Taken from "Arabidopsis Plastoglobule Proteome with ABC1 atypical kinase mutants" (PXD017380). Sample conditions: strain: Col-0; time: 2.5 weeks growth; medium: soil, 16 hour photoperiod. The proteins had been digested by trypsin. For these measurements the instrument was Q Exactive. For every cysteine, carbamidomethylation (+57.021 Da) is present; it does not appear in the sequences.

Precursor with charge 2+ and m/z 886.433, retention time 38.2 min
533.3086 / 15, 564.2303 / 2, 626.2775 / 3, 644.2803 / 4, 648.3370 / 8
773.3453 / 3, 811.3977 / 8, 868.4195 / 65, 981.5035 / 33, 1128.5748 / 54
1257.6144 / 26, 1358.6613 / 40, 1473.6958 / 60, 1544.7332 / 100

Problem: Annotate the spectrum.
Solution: y5 at 533.31, y6 +D at 648.34, y7 +Y at 811.40, y8 +G at 868.42, y9 +L at 981.50, y10 +F at 1128.57, y11 +E at 1257.61, y12 +T at 1358.66, y13 +D at 1473.70, y14 +A at 1544.73, b6-H2O at 626.28, b7-H2O at 773.35

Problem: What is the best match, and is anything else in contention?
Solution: NIADTEFLGYDSLSAR 99%

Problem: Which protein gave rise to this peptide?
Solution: Alanine--tRNA ligase, chloroplastic/mitochondrial (EMB86, Q9FFC7), residues 537 to 552; it is shared, with other genes numbering 2.

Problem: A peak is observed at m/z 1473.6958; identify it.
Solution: The signal at m/z 1473.6958 corresponds to y13, namely the last 13 residues (DTEFLGYDSLSAR), charge 1+.